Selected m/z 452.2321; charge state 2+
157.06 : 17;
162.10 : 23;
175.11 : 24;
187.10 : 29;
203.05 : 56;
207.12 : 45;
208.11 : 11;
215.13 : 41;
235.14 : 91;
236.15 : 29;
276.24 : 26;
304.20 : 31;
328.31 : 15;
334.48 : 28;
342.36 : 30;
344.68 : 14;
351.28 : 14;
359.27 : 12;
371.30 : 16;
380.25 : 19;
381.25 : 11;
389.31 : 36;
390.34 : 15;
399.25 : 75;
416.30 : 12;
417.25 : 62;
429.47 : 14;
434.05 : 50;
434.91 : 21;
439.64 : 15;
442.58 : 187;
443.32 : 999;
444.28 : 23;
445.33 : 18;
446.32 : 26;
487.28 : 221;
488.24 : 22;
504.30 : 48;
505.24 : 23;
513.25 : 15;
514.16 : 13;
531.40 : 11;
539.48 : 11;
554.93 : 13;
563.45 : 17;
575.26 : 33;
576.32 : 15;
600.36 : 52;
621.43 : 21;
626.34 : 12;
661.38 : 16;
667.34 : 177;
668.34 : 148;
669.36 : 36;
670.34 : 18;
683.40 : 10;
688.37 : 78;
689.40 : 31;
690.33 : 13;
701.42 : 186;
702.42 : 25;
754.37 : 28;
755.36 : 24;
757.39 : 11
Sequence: SDTLPGWK
Posterior probability: 99%
Formula: C41H62N10O13 | Calculated monoisotopic mass: 902.4498 Da | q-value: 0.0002 | Precursor neutral mass: 902.450 Da | Residues whose order the peaks leave open: S1-D2, P5-K8
Assigned peaks: 487.28 [y4]; 600.36 [y5]; 701.42 [y6]; 203.05 [b2]; 304.20 [b3]; 417.25 [b4]; 399.25 [b4-H2O]; 175.11 [a2]; 276.24 [a3]; 443.32 [parent-H2O 2+]; 488.24 [y4 isotope]; 702.42 [y6 isotope]

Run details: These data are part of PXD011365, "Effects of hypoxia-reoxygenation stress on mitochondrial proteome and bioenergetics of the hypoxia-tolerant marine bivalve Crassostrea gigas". The sample comes from Magallana gigas. Sample details: material: gill mitochondria; extract: phosphoprotein-enriched mitochondrial proteins. Proteolysis: trypsin. Low-resolution MS/MS; allow 0.5 m/z on fragment masses.